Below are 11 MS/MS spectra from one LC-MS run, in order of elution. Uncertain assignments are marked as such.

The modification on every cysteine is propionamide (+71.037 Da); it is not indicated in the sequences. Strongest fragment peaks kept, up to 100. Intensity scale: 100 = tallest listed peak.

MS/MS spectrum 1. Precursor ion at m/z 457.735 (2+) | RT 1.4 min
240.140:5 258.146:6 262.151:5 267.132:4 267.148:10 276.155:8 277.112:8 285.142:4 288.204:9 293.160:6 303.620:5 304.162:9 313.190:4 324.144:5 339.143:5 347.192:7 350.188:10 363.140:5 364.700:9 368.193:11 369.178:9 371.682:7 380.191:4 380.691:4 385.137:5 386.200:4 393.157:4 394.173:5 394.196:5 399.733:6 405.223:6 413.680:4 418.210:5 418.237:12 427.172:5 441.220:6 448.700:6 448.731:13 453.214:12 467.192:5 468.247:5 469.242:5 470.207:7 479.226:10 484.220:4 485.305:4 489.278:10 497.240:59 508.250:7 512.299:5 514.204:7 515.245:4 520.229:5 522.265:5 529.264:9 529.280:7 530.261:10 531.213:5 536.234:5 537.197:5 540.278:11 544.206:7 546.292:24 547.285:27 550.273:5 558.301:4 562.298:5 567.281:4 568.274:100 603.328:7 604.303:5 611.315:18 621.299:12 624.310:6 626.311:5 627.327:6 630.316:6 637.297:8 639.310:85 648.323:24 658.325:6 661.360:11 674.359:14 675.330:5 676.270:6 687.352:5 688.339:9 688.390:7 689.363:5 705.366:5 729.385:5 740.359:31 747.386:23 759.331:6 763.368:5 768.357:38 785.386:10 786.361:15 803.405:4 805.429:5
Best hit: QGVT(-18.01)EAAEK (15%); alternatively QGVTE(-18.01)AAEK (10%)
The site of the modification is ambiguous.
Peak assignments for the leading candidate: b6+ at 568.27; b7+ at 639.31; b5+ at 497.24; b8+ at 768.36; a8+ at 740.36; a7+ at 611.32; precursor-H2O++ at 448.73; y4+ at 418.24; b7-H2O+ at 621.30; a6+ at 540.28; b4+ at 368.19; b3-H2O+ at 267.15; b4-H2O+ at 350.19; b5-H2O+ at 479.23; int GVT(-18.01)E at 369.18; y5-H2O+ at 529.26; y2+ at 276.16; y3+ at 347.19; y2-H2O+ at 258.15; y6+ at 630.32; a5+ at 469.24; y7+ at 729.39; b6-H2O+ at 550.27

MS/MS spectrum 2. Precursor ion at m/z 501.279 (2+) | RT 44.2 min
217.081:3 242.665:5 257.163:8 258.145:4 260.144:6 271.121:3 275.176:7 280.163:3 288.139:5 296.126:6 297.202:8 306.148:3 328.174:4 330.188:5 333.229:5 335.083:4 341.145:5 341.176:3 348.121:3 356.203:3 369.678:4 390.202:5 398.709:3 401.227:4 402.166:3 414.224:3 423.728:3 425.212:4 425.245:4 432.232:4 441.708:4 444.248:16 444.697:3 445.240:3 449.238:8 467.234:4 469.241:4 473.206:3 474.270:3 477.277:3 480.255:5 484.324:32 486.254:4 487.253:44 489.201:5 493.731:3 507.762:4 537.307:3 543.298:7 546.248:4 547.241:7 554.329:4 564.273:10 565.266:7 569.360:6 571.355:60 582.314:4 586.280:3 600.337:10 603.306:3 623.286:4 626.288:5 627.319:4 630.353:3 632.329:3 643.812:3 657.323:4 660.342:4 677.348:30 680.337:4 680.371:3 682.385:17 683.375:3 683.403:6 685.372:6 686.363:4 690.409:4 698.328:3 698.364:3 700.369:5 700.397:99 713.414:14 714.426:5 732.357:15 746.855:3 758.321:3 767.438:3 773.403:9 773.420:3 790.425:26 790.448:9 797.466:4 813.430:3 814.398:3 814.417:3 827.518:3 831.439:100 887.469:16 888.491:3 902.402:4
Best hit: ICLLPDQK at M+1 (90%)
Formula: C44H77N11O13S; Share of listed intensity explained: 15%
Peak assignments: y4+ at 487.25; y7+ at 887.47; y6+ at 713.41; y5+ at 600.34; y2-H2O+ at 257.16; y2+ at 275.18; a2+ at 260.14; y3+ at 390.20; b2+ at 288.14; b3+ at 401.23; y2-NH3+ at 258.15; y4-H2O+ at 469.24

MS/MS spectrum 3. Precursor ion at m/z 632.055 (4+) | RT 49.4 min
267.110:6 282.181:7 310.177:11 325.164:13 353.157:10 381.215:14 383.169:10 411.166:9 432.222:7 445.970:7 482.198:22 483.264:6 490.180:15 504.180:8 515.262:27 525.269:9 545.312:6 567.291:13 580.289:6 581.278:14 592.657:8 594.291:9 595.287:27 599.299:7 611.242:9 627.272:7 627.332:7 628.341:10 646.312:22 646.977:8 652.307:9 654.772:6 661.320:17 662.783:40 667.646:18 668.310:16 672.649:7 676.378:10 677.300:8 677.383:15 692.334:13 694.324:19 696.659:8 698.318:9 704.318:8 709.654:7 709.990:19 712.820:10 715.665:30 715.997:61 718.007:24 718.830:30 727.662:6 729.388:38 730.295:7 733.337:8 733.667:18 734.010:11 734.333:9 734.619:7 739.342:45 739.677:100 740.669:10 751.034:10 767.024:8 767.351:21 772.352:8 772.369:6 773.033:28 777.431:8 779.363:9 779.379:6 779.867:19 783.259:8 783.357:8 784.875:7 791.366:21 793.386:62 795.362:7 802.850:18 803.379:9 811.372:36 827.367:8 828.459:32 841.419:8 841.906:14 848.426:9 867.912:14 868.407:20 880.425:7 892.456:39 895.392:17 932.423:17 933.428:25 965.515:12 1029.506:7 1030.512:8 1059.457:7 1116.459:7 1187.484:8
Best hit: (-18.01)-EVVAGSHELGQDYEHVTM(+15.99)LQER (65%)
Peak assignments: y19+++ 13C at 739.68; y6+ at 793.39; y18+++ 13C at 716.00; y19+++ at 739.34; y7+ at 892.46; y6-CH4SO+ at 729.39; y13++ at 811.37; y7-CH4SO+ at 828.46; y18+++ at 715.67; y11++ at 718.83; y8++ at 515.26; b8+ at 791.37; y14++ 13C at 868.41; y16+++ at 667.65; y13-NH3++ at 802.85; y10++ at 661.32; y15++ at 932.42; b4+ at 381.22; y14++ at 867.91; y5+ at 692.33; y8-CH4SO+ at 965.52; b3+ at 310.18; int AGSH at 353.16; y5-CH4SO+ at 628.34; int GSHE at 411.17; b6+ at 525.27; y10-H2O++ at 652.31; y17+++ at 696.66; y8+ 13C at 1030.51; y8+ at 1029.51; a3+ at 282.18; y3+ at 432.22; y4+ at 545.31; y8-CH4SO++ at 483.26; y20+++ at 772.37

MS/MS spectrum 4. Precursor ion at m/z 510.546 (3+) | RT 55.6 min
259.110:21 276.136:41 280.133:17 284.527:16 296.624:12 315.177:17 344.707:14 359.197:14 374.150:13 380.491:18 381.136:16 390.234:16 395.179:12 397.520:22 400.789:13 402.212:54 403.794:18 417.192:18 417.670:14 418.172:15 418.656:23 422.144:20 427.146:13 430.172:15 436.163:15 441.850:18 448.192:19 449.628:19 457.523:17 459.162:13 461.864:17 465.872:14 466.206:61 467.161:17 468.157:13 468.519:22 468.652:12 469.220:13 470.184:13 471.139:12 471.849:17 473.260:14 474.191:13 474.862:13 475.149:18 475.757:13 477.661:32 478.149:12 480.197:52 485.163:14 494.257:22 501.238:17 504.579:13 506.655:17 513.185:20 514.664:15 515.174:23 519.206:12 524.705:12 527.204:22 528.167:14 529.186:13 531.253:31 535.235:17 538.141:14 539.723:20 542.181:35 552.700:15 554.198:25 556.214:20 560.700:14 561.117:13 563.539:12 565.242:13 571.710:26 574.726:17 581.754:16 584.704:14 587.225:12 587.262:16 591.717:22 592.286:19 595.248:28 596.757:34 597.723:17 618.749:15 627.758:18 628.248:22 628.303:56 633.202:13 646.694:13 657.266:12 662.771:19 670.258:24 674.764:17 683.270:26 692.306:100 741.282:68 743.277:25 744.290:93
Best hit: FQLLEGPPESM(+15.99)GR with an iron(III) ion in place of three protons (+52.911 Da) (unlocalised) (90%)
Peak assignments: y6+ at 692.31; b6+ at 741.28; y4+ at 466.21; y6-CH4SO+ at 628.30; y4-CH4SO+ at 402.21; b2+ at 276.14; y5-CH4SO+ at 531.25; y5+ at 595.25; y12-NH3++ at 683.27; b2-NH3+ at 259.11; y4-H2O+ at 448.19; y11++ at 627.76; y3-CH4SO+ at 315.18; y11-H2O++ at 618.75; y9++ at 514.66; y7++ at 395.18

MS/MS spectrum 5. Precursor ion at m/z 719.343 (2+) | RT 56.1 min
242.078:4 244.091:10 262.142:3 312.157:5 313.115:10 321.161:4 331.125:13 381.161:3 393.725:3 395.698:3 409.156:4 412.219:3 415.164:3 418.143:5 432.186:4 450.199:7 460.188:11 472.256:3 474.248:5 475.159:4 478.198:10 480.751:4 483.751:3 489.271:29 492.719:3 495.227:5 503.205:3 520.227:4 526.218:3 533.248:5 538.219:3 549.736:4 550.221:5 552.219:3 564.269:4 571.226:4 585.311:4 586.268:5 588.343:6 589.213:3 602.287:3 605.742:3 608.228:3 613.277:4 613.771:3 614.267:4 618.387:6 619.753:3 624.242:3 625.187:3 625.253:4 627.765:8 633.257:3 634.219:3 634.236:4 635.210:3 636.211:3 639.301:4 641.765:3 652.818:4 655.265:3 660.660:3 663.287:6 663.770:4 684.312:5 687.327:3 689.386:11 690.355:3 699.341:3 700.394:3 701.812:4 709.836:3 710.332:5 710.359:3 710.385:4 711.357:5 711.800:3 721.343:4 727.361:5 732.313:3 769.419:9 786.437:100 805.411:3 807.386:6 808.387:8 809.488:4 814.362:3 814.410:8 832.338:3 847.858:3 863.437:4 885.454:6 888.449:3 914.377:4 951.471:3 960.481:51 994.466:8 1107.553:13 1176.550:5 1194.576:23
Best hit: N(+0.98)QSFCPTVNLDK (90%); alternatively NQ(+0.98)SFCPTVNLDK (10%)
The site of the modification is ambiguous.
Formula: C61H96N16O22S; Share of listed intensity explained: 54%
Peak assignments for the leading candidate: y7+ at 786.44; y8+ at 960.48; y4+ at 489.27; y10+ at 1194.58; b3+ at 331.13; y9+ at 1107.55; y6+ at 689.39; b4-H2O+ at 460.19; b3-H2O+ at 313.12; b2+ at 244.09; b4+ at 478.20; y7-NH3+ at 769.42; a4+ at 450.20; y5+ at 588.34; precursor-H2O++ at 710.33; b10+ at 1176.55; y8++ at 480.75; int SFC at 409.16; b5-H2O+ at 634.24; int FCPT at 520.23; y11-H2O++ at 652.82; y2+ at 262.14; b7-H2O+ at 832.34; y7++ at 393.73; b5-NH3+ at 635.21; int PTVN at 412.22

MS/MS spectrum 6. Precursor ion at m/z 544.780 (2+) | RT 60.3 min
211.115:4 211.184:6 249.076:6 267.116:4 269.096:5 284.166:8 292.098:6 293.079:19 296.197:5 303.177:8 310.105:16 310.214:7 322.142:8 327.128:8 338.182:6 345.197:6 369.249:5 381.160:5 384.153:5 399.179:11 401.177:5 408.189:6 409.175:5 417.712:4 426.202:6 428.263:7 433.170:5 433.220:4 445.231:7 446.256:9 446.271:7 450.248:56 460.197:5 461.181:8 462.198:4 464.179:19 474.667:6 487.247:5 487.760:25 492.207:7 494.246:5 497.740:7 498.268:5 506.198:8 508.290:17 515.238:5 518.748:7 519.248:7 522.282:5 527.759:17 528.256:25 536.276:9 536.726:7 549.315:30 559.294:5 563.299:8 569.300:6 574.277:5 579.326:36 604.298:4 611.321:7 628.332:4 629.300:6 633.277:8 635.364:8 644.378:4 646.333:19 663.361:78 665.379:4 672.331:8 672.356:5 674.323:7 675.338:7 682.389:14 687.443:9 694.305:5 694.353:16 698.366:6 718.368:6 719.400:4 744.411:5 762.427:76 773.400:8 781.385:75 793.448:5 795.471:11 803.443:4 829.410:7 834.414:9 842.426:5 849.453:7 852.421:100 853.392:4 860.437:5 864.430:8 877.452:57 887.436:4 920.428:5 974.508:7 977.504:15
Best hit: NPDVNVFQR (99%)
Formula: C47H73N15O15; Share of listed intensity explained: 34%
Peak assignments: y5+ at 663.36; y6+ at 762.43; y7+ at 877.45; y3+ at 450.25; y4+ at 549.32; y8++ at 487.76; y5-NH3+ at 646.33; b3-NH3+ at 310.11; b3+ at 327.13; y2+ at 303.18; y8+ at 974.51; b4+ at 426.20; b4-H2O+ at 408.19; y7-NH3+ at 860.44; b4-NH3+ at 409.18; y3-NH3+ at 433.22

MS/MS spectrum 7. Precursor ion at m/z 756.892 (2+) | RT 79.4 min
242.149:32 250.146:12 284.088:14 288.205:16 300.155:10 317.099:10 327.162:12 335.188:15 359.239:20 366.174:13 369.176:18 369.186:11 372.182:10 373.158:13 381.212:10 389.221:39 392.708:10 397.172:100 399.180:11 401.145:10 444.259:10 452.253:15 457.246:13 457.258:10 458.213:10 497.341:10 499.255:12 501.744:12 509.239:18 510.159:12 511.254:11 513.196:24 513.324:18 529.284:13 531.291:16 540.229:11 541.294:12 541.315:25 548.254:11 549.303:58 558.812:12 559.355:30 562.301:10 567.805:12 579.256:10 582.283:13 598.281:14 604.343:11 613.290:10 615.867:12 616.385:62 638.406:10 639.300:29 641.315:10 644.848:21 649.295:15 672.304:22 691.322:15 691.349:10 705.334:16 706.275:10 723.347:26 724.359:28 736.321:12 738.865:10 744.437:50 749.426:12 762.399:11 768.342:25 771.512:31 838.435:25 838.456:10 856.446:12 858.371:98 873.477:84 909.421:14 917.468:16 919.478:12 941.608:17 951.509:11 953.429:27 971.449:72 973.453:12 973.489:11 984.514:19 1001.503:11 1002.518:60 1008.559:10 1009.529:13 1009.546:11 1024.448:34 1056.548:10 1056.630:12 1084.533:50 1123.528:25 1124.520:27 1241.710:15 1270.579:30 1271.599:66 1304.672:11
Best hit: GALWILGEYCSTK at M+1 (99%)
Formula: C69H106N16O20S; Share of listed intensity explained: 17%
Peak assignments: y7+ at 858.37; y8+ at 971.45; y9+ at 1084.53; b3+ at 242.15; y8-H2O+ at 953.43; b5+ at 541.32; y5+ at 672.30; y4+ at 509.24; y3+ at 335.19

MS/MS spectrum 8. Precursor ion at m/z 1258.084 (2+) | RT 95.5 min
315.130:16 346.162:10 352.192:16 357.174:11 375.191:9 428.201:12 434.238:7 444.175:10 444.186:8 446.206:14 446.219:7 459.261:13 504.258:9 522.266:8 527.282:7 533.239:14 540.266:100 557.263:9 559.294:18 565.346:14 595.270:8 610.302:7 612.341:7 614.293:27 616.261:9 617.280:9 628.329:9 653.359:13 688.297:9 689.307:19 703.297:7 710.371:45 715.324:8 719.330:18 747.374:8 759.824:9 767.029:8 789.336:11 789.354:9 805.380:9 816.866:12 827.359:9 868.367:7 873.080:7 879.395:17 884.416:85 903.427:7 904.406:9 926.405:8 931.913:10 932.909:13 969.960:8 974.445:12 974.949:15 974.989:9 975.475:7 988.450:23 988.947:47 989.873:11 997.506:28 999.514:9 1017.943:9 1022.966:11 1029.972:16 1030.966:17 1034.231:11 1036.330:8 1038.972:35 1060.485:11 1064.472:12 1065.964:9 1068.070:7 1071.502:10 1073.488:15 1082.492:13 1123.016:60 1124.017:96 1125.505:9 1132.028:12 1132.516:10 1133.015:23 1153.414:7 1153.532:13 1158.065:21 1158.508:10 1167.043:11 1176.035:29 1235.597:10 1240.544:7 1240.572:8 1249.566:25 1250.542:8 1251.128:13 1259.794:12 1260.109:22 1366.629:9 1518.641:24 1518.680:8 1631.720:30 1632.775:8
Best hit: ADQELMTYSHDNIICGITSVSF (99%)
Formula: C108H167N27O38S2; Share of listed intensity explained: 45%
Peak assignments: y5+ at 540.27; y8+ at 884.42; b20-H2O++ at 1123.02; b17++ 13C at 988.95; y7+ at 710.37; b18++ at 1038.97; b14+ at 1631.72; y9+ at 997.51; precursor-NH3++ at 1249.57; b13+ at 1518.64; b17++ at 988.45; b3+ at 315.13; b18-H2O++ at 1029.97; y3+ at 352.19; b19-H2O++ at 1073.49; int CGIT at 446.21; b19++ at 1082.49; y6+ at 653.36; b20++ at 1132.03; b7+ at 789.34; b21-NH3++ at 1167.04; b10-H2O+ at 1158.51; b4+ at 444.18; b16++ at 931.91; int TSVS at 375.19; b13++ at 759.82; b5+ at 557.26; b6+ at 688.30; y5-H2O+ at 522.27; b12++ at 703.30

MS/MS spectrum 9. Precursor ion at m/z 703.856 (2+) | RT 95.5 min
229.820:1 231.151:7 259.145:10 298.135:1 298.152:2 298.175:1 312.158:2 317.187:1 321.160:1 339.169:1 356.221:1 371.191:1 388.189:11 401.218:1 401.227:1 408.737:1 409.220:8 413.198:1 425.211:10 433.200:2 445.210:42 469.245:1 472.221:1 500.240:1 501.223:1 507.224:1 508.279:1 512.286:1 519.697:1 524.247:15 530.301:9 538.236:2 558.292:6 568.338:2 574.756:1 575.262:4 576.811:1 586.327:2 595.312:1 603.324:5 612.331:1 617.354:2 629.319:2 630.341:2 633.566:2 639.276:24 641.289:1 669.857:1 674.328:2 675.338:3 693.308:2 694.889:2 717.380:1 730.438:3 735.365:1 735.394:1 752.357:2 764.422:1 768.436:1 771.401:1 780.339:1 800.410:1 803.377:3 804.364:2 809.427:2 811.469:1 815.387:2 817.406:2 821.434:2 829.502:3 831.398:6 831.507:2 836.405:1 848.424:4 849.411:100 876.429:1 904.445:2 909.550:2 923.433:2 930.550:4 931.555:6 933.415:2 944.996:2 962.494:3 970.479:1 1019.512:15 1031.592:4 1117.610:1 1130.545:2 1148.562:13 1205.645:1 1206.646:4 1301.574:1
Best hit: none found

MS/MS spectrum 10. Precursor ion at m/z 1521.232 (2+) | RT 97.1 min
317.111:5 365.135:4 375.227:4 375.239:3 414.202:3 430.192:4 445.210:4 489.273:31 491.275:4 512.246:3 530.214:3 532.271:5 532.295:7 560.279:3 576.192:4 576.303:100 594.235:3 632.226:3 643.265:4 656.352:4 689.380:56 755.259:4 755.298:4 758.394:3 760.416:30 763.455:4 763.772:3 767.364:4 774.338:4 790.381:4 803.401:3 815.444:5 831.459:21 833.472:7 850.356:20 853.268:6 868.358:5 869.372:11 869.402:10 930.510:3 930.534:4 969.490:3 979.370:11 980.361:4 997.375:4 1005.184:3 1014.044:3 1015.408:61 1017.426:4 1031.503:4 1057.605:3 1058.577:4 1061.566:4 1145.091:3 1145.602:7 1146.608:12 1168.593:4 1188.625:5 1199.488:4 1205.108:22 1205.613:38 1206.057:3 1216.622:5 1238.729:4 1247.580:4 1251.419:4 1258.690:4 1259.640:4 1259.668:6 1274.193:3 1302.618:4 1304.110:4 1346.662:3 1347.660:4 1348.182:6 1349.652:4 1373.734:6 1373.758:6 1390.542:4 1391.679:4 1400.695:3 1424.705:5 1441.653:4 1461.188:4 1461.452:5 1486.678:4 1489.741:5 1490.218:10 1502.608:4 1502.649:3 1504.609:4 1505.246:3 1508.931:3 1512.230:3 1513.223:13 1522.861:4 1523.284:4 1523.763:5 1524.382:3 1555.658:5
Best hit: (+27.99)-SYSSSSGSLMPSLENLDLSQVAAISNDLK (70%)
Peak assignments: y5+ at 576.30; b10+ at 1015.41; y6+ at 689.38; y4+ at 489.27; y7+ at 760.42; y8+ at 831.46; y11+ at 1145.60; y13+ at 1373.73; b15+ at 1555.66; int SND at 317.11; b10-H2O+ at 997.38; y3+ at 375.23; b12+ at 1199.49; y10+ at 1058.58; int ISND at 430.19; y9+ at 930.53; y12+ at 1258.69; precursor-H2O++ at 1512.23; y19++ at 1014.04

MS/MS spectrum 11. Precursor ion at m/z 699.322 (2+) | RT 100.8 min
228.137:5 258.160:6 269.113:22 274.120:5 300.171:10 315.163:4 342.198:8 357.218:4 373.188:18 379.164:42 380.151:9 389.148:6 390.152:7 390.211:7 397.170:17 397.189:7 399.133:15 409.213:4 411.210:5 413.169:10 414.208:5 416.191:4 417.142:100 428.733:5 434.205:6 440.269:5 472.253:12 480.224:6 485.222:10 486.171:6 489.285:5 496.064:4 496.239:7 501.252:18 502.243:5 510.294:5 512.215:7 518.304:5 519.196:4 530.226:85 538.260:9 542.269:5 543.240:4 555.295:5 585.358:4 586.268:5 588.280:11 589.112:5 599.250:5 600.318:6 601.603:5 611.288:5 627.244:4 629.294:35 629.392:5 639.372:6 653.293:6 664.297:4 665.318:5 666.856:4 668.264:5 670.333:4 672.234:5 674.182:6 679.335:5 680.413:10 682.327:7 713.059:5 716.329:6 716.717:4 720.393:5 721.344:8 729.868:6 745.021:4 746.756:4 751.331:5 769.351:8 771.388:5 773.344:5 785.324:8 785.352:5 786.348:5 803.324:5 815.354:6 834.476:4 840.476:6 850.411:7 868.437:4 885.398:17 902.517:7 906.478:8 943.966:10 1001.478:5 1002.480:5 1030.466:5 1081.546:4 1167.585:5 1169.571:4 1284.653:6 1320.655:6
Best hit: DDWLVSWVQSY (99%)
Formula: C66H88N14O20; Share of listed intensity explained: 50%
Peak assignments: b3+ at 417.14; b4+ at 530.23; y3-H2O+ at 379.16; b5+ at 629.29; y2+ at 269.11; int VSW at 373.19; y3+ at 397.17; b3-H2O+ at 399.13; int VSWV at 472.25; int WL at 300.17; y3-NH3+ at 380.15; y6+ at 769.35; b4-H2O+ at 512.22; y4+ at 496.24; y5+ at 682.33; y7-H2O+ at 850.41; b6+ at 716.33; a3+ at 389.15; b5-H2O+ at 611.29; b8+ 13C at 1002.48; int SW at 274.12; y9+ at 1167.59; y6-H2O+ at 751.33; b8+ at 1001.48; y5-H2O+ at 664.30; y7+ at 868.44

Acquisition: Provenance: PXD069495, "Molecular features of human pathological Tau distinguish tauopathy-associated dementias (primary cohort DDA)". Species: Homo sapiens. Conditions of this sample: material: cerebral cortex; clinical group: chronic traumatic encephalopathy; extract: sarkosyl-insoluble fraction. The protease here was trypsin. The mass spectrometer used for acquisition was timsTOF Pro.